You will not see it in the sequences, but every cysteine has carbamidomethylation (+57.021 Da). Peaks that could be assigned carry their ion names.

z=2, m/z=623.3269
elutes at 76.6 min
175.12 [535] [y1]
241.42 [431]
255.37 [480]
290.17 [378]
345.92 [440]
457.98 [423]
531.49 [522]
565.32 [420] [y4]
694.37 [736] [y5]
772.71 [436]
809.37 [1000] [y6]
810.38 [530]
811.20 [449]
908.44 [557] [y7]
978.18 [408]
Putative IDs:
1) (pyro)-QLIVDENLYR (99%)
Mods: cyclisation to pyroglutamate on the N-terminus
Molecular formula: C56H88N14O18
Theoretical neutral mass: 1244.6401 Da
Mass error: -0.7 ppm
Bond coverage: 5 of 9
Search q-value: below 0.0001
Taxon: Mycobacterium tuberculosis
Residues the ladder does not order: Q1-I3, N7-Y9

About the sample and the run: The sample was obtained from Mycobacterium tuberculosis. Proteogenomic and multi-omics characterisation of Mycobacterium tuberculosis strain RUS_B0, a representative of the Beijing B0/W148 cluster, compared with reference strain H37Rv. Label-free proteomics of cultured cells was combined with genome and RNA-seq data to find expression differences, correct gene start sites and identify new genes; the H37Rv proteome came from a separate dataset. Digestion protease: trypsin. The instrument in this experiment was Q Exactive.